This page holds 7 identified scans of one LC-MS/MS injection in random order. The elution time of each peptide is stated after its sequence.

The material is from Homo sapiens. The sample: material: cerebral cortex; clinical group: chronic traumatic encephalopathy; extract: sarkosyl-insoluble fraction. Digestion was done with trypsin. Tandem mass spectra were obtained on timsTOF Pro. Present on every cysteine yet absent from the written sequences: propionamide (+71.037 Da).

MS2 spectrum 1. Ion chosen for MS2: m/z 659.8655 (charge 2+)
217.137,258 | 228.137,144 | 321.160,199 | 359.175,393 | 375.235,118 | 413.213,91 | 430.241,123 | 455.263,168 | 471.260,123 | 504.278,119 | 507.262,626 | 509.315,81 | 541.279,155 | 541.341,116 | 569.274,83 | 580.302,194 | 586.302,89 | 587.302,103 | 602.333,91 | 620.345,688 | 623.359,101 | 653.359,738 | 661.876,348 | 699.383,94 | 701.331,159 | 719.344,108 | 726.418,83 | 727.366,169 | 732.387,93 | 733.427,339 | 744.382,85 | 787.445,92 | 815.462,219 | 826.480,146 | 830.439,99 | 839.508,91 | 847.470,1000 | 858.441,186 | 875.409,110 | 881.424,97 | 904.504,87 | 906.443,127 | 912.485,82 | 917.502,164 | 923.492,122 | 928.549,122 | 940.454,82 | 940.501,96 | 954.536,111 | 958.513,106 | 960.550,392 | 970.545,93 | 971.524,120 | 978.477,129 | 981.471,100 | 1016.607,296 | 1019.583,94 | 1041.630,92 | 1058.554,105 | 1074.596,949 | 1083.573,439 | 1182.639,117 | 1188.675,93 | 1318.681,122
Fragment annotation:
321.160  y2 +CK
507.262  y4 +SV
620.345  y5 +L
733.427  y6 +I
847.470  y7 +N
960.550  y8 +I
1074.596  y9 +N
359.175  b3 +MIN
586.302  b5 +IN
699.383  b6 +I
602.333  y5-H2O
830.439  y7-NH3
569.274  b5-NH3
217.137  a2
455.263  ININ internal
Proposed sequence: MININILSVCK 99%
Elution time: 75.8 minutes

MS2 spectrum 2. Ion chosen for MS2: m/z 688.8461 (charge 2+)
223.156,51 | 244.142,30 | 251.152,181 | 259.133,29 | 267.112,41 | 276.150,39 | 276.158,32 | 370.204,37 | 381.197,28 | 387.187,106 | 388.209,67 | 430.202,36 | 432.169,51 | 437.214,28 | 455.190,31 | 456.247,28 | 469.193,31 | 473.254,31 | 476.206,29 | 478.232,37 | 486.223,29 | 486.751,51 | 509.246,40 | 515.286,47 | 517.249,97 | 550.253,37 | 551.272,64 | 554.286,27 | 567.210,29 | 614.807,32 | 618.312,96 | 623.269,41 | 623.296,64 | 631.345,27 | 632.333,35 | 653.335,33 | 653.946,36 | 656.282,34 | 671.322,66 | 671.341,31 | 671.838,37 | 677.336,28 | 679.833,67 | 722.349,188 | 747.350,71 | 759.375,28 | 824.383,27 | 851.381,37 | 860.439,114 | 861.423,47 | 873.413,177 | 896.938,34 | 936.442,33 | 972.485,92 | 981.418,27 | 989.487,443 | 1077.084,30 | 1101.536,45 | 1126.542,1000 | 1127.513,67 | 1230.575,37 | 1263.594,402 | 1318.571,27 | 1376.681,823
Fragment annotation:
276.158  y2 +EK
618.312  y5 +NVE
747.350  y6 +E
860.439  y7 +L
989.487  y8 +E
1126.542  y9 +H
1263.594  y10 +H
251.152  b2 +LH
388.209  b3 +H
517.249  b4 +E
759.375  b6 +LE
873.413  b7 +N
437.214  b7++
972.485  b8 +V
486.751  b8++
1101.536  b9 +E
551.272  b9++
1230.575  b10 +E
259.133  y2-NH3
387.187  y3-H2O
623.296  y10-H2O++
370.204  b3-H2O
478.232  b8-NH3++
223.156  a2
679.833  parent-H2O++
1376.681  parent
456.247  LENV internal
486.223  ELEN internal
Proposed sequence: LHHELENVEEK 99%
Elution time: 12.8 minutes

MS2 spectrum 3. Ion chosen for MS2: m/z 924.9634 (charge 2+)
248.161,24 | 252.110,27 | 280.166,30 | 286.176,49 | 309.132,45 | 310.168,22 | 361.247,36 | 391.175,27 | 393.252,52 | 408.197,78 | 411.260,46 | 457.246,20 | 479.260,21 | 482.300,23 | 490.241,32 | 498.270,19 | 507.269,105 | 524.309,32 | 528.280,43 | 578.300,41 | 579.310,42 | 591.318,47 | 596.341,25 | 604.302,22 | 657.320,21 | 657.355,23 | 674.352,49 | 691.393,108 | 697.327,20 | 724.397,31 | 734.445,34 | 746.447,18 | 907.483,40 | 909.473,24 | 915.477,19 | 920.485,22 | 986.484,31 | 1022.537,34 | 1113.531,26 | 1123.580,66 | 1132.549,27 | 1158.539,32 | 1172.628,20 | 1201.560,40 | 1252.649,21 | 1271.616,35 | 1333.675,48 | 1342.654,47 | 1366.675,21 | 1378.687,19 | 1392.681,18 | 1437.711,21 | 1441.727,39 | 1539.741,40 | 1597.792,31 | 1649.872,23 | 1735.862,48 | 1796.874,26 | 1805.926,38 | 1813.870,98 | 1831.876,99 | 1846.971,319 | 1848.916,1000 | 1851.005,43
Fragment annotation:
457.246  y3 +FYK
528.280  y4 +A
657.320  y5 +E
986.484  y8 +TVE
1158.539  y10 +GD
1271.616  y11 +L
1342.654  y12 +A
1441.727  y13 +V
1597.792  y15 +GV
252.110  b2 +NH
309.132  b3 +G
408.197  b4 +V
507.269  b5 +V
578.300  b6 +A
691.393  b7 +L
1392.681  b14
1539.741  b15 +F
391.175  b4-NH3
490.241  b5-NH3
674.352  b7-NH3
1848.916  parent
Proposed sequence: NHGVVALGDTVEEAFYK 99%
Elution time: 67.5 minutes

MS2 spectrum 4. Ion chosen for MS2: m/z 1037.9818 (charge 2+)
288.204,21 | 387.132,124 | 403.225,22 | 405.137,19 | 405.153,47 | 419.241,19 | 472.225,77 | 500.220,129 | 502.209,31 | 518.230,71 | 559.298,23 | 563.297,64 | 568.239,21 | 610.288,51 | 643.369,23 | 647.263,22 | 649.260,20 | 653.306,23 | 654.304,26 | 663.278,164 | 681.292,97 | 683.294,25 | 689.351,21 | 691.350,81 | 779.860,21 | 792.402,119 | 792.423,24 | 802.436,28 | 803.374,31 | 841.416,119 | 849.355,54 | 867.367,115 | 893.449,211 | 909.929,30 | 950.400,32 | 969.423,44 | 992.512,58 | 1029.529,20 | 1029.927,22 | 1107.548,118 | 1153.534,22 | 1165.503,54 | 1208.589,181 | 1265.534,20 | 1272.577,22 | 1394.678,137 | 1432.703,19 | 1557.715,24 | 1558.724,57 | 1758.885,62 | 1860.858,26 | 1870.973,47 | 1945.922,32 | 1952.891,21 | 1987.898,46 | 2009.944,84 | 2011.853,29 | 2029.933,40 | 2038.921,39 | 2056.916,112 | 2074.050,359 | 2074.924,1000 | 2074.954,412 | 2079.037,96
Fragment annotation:
288.204  y2 +IR
419.241  y3 +M
563.297  y5 +GS
691.350  y6 +Q
792.402  y7 +T
893.449  y8 +T
992.512  y9 +V
1107.548  y10 +D
1208.589  y11 +T
1394.678  y12 +W
1557.715  y13 +Y
1945.922  y16 +QM(+15.99)I
405.137  b3 +EQM(+15.99)
518.230  b4 +I
681.292  b5 +Y
867.367  b6 +W
387.132  b3-H2O
500.220  b4-H2O
663.278  b5-H2O
803.374  b6-CH4SO
849.355  b6-H2O
950.400  b7-H2O
1165.503  b9-NH3
1265.534  b10-H2O
2074.954  parent
Proposed sequence: EQM(+15.99)IYWTDVTTQGSMIR 99%
Elution time: 70.9 minutes

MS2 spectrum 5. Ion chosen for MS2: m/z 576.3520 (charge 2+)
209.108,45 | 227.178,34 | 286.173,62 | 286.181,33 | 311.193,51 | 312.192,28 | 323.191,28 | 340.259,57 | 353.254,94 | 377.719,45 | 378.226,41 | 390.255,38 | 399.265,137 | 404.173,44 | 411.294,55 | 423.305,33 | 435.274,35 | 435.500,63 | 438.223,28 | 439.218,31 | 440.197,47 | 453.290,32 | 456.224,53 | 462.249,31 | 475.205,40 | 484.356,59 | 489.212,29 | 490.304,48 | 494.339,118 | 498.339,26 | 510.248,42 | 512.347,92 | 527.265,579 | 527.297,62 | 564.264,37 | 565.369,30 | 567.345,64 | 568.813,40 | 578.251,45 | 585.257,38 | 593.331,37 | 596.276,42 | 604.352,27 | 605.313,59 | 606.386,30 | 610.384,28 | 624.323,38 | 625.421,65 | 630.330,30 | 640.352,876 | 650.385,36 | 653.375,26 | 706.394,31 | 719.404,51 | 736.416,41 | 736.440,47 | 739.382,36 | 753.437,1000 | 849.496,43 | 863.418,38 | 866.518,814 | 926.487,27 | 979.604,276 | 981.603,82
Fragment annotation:
456.224  y4
527.265  y5 +A
640.352  y6 +L
753.437  y7 +L
866.518  y8 +L
979.604  y9 +I
490.304  y9++
286.173  b3 +TAI
399.265  b4 +L
512.347  b5 +L
625.421  b6 +L
438.223  y4-H2O
510.248  y5-NH3
736.416  y7-NH3
849.496  y8-NH3
494.339  b5-H2O
567.345  parent-H2O++
340.259  ILL internal
411.294  AILL internal
Proposed sequence: TAILLLAHGSR 99%
Elution time: 40.5 minutes

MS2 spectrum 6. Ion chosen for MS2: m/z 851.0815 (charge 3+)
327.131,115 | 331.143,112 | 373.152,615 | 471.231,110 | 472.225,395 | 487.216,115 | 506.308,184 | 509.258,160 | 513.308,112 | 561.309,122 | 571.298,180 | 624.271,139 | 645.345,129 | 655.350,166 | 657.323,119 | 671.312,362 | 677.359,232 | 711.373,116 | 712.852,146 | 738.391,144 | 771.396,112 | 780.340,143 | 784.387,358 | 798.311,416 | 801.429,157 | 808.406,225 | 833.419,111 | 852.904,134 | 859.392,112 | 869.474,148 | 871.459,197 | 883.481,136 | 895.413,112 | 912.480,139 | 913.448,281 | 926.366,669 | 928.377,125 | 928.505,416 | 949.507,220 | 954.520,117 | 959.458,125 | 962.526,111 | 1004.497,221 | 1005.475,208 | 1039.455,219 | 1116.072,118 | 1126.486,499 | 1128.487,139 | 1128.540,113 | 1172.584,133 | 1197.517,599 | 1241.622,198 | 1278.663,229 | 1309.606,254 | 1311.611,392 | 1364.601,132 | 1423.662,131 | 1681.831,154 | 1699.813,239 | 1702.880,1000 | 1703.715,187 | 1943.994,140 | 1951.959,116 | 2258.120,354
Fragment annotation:
624.271  y5
798.311  y6 +C
926.366  y7 +Q
1039.455  y8 +L
1126.486  y9 +S
1197.517  y10 +A
1951.959  y17
373.152  b3 +DAW
472.225  b4 +V
671.312  b6 +QA
784.387  b7 +I
913.448  b8 +E
1128.540  b10 +SQ
1241.622  b11 +I
895.413  b8-H2O
Proposed sequence: DAWVQAIESQILASLQCCESSK 99%
Elution time: 102.2 minutes

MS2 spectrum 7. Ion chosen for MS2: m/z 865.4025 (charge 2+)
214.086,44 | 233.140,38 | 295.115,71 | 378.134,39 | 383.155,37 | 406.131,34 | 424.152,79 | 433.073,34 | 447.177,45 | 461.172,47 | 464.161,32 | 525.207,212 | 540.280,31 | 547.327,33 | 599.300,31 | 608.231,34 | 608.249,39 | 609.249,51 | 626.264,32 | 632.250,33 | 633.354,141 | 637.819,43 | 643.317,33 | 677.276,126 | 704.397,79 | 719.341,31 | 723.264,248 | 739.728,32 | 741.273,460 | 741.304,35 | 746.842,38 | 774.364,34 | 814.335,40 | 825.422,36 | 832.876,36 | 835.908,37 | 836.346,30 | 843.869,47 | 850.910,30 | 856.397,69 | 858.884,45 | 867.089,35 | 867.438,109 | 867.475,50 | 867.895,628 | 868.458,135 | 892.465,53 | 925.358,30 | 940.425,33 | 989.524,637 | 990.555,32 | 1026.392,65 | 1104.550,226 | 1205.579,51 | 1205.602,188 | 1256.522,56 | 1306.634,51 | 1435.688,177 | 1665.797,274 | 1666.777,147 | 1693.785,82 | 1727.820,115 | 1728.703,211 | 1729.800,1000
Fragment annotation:
633.354  y6
704.397  y7 +A
892.465  y9 +ST
989.524  y10 +P
1104.550  y11 +D
1205.602  y12 +T
1306.634  y13 +T
1435.688  y14 +E
295.115  b2 +FM(+15.99)
424.152  b3 +E
525.207  b4 +T
741.273  b6 +TD
925.358  b8 +PS
1026.392  b9 +T
608.231  b5-H2O
677.276  b6-CH4SO
723.264  b6-H2O
856.397  parent-H2O++
1729.800  parent
378.134  M(+15.99)ET internal
Proposed sequence: FM(+15.99)ETTDPSTASSLQAK 99%
Elution time: 35.7 minutes